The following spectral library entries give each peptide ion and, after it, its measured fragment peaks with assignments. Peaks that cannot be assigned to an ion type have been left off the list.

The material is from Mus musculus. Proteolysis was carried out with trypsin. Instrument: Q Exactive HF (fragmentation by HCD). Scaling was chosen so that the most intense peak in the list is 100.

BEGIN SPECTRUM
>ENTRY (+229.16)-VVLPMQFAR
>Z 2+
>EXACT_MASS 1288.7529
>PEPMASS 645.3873
| mz | Relative intensity | Annotation |
| :-: | :-: | :-: |
| 120.081 | 26 | imm F |
| 158.093 | 16 | y1-17 |
| 175.119 | 45 | y1 |
| 201.106 | 9 | internal PM-28 |
| 211.144 | 3 | internal LP |
| 229.101 | 12 | internal PM |
| 229.130 | 6 | y2-17 |
| 230.170 | 100 | cleaved tag |
| 246.156 | 5 | y2 |
| 260.106 | 3 | internal MQ |
| 301.243 | 29 | a1 |
| 329.238 | 41 | b1 |
| 347.171 | 2 | internal QFA |
| 357.159 | 40 | internal PMQ |
| 376.198 | 6 | y3-17 |
| 393.224 | 3 | y3 |
| 400.312 | 7 | a2 |
| 428.307 | 38 | b2 |
| 504.227 | 7 | internal PMQF |
| 504.257 | 2 | y4-17 |
| 521.283 | 2 | y4 |
| 541.391 | 61 | b3 |
| 732.350 | 13 | y6-17 |
| 741.489 | 5 | a5 |
| 749.375 | 16 | y6 |
| 769.484 | 12 | b5 |
| 845.435 | 3 | y7-17 |
| 862.459 | 8 | y7 |
| 897.543 | 6 | b6 |
| 961.531 | 15 | y8 |
END SPECTRUM
Est. probability: 99%

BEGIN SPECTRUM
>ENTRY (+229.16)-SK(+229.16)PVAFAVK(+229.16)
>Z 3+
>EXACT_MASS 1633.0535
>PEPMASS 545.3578
| mz | Relative intensity | Annotation |
| :-: | :-: | :-: |
| 120.081 | 13 | imm F |
| 169.134 | 7 | internal PV-28 |
| 191.118 | 4 | internal AF-28 |
| 197.129 | 8 | internal PV |
| 219.113 | 6 | internal AF |
| 230.170 | 100 | cleaved tag |
| 268.165 | 7 | internal PVA |
| 289.207 | 9 | a1 |
| 317.202 | 14 | b1 |
| 337.733 | 12 | b2^2+ |
| 376.275 | 50 | y1 |
| 386.260 | 7 | b3^2+ |
| 415.234 | 5 | internal PVAF |
| 435.794 | 19 | b4^2+ |
| 471.313 | 22 | b5^2+ |
| 475.344 | 30 | y2 |
| 486.271 | 5 | internal PVAFA |
| 580.366 | 10 | b7^2+ |
| 646.465 | 4 | a2 |
| 674.460 | 9 | b2 |
| 693.450 | 22 | y4 |
| 764.487 | 18 | y5 |
| 842.587 | 4 | a4 |
| 863.555 | 4 | y6 |
| 870.581 | 4 | b4 |
| 941.618 | 7 | b5 |
| 960.608 | 19 | y7 |
| 1088.689 | 5 | b6 |
| 1159.724 | 5 | b7 |
END SPECTRUM
Est. probability: 99%

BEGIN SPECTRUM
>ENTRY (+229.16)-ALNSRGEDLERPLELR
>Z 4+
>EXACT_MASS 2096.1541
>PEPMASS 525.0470
| mz | Relative intensity | Annotation |
| :-: | :-: | :-: |
| 158.093 | 29 | y1-17 |
| 175.119 | 79 | y1 |
| 230.171 | 100 | cleaved tag |
| 273.213 | 12 | a1 |
| 288.203 | 86 | y2 |
| 301.207 | 35 | b1 |
| 340.186 | 9 | internal PLE |
| 414.291 | 26 | b2 |
| 528.335 | 11 | b3 |
| 530.329 | 9 | y4 |
| 536.783 | 32 | b8^2+ |
| 627.383 | 41 | y5 |
END SPECTRUM
Est. probability: 99%

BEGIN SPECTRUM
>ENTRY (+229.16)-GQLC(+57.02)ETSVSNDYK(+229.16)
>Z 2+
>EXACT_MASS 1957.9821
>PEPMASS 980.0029
| mz | Relative intensity | Annotation |
| :-: | :-: | :-: |
| 136.076 | 2 | imm Y |
| 230.170 | 100 | cleaved tag |
| 259.197 | 8 | a1 |
| 287.192 | 27 | b1 |
| 290.081 | 5 | internal C(+57.02)E |
| 317.109 | 4 | internal SND |
| 376.276 | 31 | y1 |
| 387.255 | 28 | a2 |
| 391.128 | 2 | internal C(+57.02)ET |
| 403.166 | 1 | internal LC(+57.02)E |
| 415.250 | 60 | b2 |
| 478.160 | 2 | internal C(+57.02)ETS |
| 500.340 | 19 | a3 |
| 528.335 | 23 | b3 |
| 539.339 | 69 | y2 |
| 654.367 | 6 | y3 |
| 660.370 | 11 | a4 |
| 688.366 | 19 | b4 |
| 751.383 | 1 | y4-17 |
| 768.408 | 6 | y4 |
| 789.413 | 13 | a5 |
| 817.408 | 24 | b5 |
| 855.442 | 16 | y5 |
| 890.461 | 7 | a6 |
| 918.456 | 14 | b6 |
| 954.509 | 6 | y6 |
| 977.494 | 8 | a7 |
| 987.477 | 10 | b7-18 |
| 1005.487 | 19 | b7 |
| 1041.543 | 7 | y7 |
| 1076.560 | 5 | a8 |
| 1086.544 | 6 | b8-18 |
| 1104.553 | 5 | b8 |
| 1142.587 | 7 | y8 |
| 1173.576 | 2 | b9-18 |
| 1191.588 | 2 | b9 |
| 1253.624 | 2 | y9-18 |
| 1271.628 | 2 | y9 |
| 1403.636 | 2 | b11-17 |
| 1420.661 | 9 | b11 |
| 1431.658 | 4 | y10 |
END SPECTRUM
Est. probability: 99%

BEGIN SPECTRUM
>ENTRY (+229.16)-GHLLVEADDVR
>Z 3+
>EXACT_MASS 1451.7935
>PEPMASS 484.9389
| mz | Relative intensity | Annotation |
| :-: | :-: | :-: |
| 158.093 | 7 | y1-17 |
| 175.119 | 28 | y1 |
| 201.124 | 3 | internal VE-28 |
| 212.629 | 3 | b2^2+ |
| 229.118 | 4 | internal VE |
| 230.170 | 15 | cleaved tag |
| 257.161 | 8 | y2-17 |
| 259.197 | 2 | a1 |
| 269.171 | 3 | b3^2+ |
| 274.187 | 72 | y2 |
| 287.191 | 17 | b1 |
| 302.098 | 6 | internal ADD |
| 389.214 | 9 | y3 |
| 396.255 | 25 | a2 |
| 424.250 | 100 | b2 |
| 431.142 | 2 | internal EADD |
| 509.340 | 11 | a3 |
| 537.335 | 30 | b3 |
| 575.279 | 8 | y5 |
| 622.424 | 1 | a4 |
| 650.418 | 4 | b4 |
| 686.310 | 2 | y6-18 |
| 704.321 | 8 | y6 |
| 803.390 | 6 | y7 |
| 916.473 | 2 | y8 |
END SPECTRUM
Est. probability: 99%